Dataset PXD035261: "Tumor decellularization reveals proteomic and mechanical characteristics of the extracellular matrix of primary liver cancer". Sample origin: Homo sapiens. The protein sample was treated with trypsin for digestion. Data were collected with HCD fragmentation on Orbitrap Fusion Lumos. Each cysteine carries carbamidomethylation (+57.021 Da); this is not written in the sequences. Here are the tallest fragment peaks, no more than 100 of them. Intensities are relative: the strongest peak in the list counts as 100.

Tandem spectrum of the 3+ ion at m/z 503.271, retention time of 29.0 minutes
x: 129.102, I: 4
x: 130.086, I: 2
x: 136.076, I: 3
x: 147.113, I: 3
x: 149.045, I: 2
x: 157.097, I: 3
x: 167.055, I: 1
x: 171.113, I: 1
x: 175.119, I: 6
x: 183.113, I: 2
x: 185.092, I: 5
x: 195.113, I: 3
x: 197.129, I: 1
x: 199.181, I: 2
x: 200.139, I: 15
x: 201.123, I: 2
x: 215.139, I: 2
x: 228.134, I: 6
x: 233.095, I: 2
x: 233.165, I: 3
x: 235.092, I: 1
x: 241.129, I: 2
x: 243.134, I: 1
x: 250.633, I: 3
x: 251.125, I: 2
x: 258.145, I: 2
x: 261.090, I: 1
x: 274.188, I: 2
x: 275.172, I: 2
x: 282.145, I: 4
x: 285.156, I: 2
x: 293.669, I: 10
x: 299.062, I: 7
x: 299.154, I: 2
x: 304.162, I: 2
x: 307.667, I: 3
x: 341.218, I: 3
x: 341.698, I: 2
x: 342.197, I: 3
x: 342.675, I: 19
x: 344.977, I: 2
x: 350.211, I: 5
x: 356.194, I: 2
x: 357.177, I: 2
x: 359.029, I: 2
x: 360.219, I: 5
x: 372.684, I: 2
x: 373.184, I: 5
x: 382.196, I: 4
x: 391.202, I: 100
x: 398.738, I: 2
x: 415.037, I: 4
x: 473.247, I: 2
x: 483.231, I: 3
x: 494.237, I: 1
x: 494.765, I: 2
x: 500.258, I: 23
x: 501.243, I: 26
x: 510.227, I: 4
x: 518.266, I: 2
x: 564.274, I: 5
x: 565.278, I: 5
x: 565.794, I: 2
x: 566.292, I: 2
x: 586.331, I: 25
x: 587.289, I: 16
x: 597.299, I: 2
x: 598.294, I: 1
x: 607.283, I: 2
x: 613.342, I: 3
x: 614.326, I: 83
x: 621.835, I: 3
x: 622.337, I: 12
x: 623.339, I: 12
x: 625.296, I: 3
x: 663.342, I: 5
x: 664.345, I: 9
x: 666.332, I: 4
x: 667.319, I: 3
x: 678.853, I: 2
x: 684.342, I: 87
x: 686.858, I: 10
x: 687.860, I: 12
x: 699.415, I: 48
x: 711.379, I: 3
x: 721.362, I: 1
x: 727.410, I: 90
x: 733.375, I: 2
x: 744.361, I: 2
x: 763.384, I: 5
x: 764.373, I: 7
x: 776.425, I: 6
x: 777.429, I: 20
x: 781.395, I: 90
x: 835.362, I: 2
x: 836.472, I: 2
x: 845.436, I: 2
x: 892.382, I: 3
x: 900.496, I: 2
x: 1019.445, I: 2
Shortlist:
* TRDQLLPPSPNNR (very high, 99%)
PTMs: none | Elemental formula: C63H106N22O21 | Matched intensity: 73% | Bond coverage: 8 of 12 | Peptide ends: one end was not made by the enzyme | Order not shown by the fragments: T1-D3, P10-N12
Interpreted peaks: 157.10 int(PS-CO), 175.12 y(1)+, 185.09 int(PS), 195.11 int(PP), 241.13 b(2)-NH3+, 250.63 y(4)++, 251.13 b(4)++, 282.15 int(PPS), 299.15 b(5)-NH3++, 307.67 b(5)++, 342.68 y(6)++, 357.18 int(DQL), 373.18 b(3)+, 382.20 y(7)-H2O++, 391.20 y(7)++, 473.25 a(4)+, 483.23 b(4)-H2O+, 500.26 y(4)+, 501.24 b(4)+, 510.23 int(PSPNN), 586.33 a(5)+, 587.29 y(5)+, 597.30 b(5)-NH3+, 607.28 int(PPSPNN), 614.33 b(5)+, 666.33 y(6)-H2O+, 667.32 y(6)-NH3+, 684.34 y(6)+, 699.42 a(6)+, 727.41 b(6)+, 763.38 y(7)-H2O+, 764.37 y(7)-NH3+, 781.40 y(7)+